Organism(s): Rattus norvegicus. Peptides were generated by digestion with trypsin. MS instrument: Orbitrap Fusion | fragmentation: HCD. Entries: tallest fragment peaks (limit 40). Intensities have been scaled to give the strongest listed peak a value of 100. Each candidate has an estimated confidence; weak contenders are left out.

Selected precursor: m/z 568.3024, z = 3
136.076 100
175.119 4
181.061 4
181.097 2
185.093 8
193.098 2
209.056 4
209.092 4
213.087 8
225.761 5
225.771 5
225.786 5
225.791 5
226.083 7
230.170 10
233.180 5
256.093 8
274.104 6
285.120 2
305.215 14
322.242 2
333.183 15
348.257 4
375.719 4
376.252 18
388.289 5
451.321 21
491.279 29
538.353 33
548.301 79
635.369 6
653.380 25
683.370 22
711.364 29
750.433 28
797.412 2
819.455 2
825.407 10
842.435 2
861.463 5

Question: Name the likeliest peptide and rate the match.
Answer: (+304.21)-ADGYNQPDSK(+304.21), probability 99%

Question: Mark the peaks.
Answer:
451.321: y1
538.353: y2
653.380: y3
750.433: y4
375.719: y4++
376.252: b1
491.279: b2
548.301: b3
711.364: b4
825.407: b5
635.369: y3-H2O
861.463: y5-NH3
348.257: a1
683.370: a4
797.412: a5
185.093: internal PD-CO
213.087: internal PD
136.076: imm. Y
305.215: whole tag

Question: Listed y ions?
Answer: y1, y2, y3 and y4.

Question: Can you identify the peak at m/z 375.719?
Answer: m/z 375.719: y4++, the last 4 residues (PDSK), charge 2+.

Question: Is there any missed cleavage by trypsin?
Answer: Missed cleavages: none.

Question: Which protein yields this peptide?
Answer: Heterogeneous nuclear ribonucleoprotein Q (Syncrip, Q7TP47), residues 477 to 486; number of other genes with the same peptide: 2.